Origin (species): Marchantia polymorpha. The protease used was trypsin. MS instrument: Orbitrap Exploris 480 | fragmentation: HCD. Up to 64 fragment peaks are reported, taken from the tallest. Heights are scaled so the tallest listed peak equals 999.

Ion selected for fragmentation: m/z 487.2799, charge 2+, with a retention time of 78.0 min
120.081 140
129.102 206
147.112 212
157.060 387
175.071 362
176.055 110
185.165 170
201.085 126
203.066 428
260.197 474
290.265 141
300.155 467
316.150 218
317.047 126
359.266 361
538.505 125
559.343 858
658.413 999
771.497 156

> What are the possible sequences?
SDIVAEVLK, secure

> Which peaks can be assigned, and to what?
mz,ion
147.11,y1
260.20,y2
359.27,y3
559.34,y5
658.41,y6
771.50,y7
203.07,b2
316.15,b3
129.10,y1-H2O
175.07,a2
201.09,int(AE)
300.16,int(VAE)

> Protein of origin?
Enoyl reductase (ER) domain-containing protein (AXG93_620s1240, A0A176VRH3), residues 293 to 301.